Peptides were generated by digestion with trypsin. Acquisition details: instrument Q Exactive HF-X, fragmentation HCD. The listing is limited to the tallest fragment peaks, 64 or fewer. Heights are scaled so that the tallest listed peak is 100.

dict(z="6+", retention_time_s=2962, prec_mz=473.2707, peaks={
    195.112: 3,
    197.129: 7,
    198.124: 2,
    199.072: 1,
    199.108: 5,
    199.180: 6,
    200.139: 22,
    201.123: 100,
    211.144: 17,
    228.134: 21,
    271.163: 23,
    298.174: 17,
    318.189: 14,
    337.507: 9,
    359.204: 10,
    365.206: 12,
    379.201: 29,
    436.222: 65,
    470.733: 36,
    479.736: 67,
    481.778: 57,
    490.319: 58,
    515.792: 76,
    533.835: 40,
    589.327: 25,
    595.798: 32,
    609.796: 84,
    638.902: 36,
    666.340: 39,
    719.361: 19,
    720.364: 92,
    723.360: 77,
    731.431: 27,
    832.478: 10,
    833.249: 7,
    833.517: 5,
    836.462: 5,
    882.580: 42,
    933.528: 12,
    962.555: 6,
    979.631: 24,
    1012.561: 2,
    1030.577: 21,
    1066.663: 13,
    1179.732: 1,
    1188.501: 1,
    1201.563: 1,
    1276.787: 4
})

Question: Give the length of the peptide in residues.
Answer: Peptide length = 25 residues.

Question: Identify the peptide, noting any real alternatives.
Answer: RRLDSENSPYLNLPISPPAKKPLTK
Assignment confidence: 99%

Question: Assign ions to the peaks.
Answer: 195.112 is int. PP, 200.139 is int. AK, 201.123 is int. IS, 211.144 is int. LP, 228.134 is int. LN, 271.163 is b(4)++, 298.174 is int. PIS, 379.201 is b(6)++, 436.222 is b(7)++, 470.733 is b(8)-H2O++, 479.736 is b(8)++, 490.319 is y(9)++, 533.835 is y(10)++, 609.796 is b(10)++, 638.902 is y(12)++, 666.340 is b(11)++, 723.360 is b(12)++, 882.580 is y(8), 979.631 is y(9), 1066.663 is y(10), 1201.563 is b(10)-NH3, 1276.787 is y(12)

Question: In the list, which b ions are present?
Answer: b4, b6, b7, b8, b10, b11 and b12.